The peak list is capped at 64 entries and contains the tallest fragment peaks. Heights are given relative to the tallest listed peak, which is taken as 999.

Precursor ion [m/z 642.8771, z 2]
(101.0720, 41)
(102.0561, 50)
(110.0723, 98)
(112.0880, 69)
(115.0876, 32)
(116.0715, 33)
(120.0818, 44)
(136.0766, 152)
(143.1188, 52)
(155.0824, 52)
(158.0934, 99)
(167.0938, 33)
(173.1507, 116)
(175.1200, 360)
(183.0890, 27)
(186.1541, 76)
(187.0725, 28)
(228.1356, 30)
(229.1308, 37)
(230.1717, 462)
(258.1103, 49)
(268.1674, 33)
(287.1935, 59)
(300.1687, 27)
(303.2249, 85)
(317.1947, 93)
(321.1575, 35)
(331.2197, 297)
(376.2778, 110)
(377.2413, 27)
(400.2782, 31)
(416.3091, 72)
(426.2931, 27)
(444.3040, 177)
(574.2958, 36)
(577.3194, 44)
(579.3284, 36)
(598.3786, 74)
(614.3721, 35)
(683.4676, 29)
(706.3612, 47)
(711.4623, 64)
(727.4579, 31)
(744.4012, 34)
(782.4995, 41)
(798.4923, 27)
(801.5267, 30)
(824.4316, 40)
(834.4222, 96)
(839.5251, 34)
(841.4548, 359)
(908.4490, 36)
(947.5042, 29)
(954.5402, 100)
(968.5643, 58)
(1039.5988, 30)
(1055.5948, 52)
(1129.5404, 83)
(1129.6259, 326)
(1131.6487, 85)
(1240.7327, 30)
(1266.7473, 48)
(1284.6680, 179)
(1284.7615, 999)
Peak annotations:
175.1200 → y1 +R
317.1947 → y3 +AA
574.2958 → y6 +AGE
744.4012 → y8 +GI
841.4548 → y9 +P
954.5402 → y10 +L
331.2197 → b1 +(tmt)-T
444.3040 → b2 +L
598.3786 → b4 +PG
711.4623 → b5 +I
782.4995 → b6 +A
839.5251 → b7 +G
968.5643 → b8 +E
1039.5988 → b9 +A
158.0934 → y1-NH3
229.1308 → y2-NH3
300.1687 → y3-NH3
824.4316 → y9-NH3
426.2931 → b2-H2O
303.2249 → a1
416.3091 → a2
683.4676 → a5
258.1103 → AGE internal
268.1674 → LPG internal
102.0561 → imm. E
112.0880 → imm. R-NH3
230.1717 → cleaved tag
Assignment: (tmt)-TLPGIAGEAAR
Chance of being right: 0.99
Other candidates: n/a
Formula: C53[13C]4H98N15[15N]O17 | Error: -0.3 ppm | Bonds covered: 10 of 10 | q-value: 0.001 | Protein's organism: Cupriavidus necator | Order taken from the database: none

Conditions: Derived from Cupriavidus necator H16. For digestion, trypsin was used. The measurements were made on Q Exactive. The software merged each recognised isotope cluster into one peak at charge 1.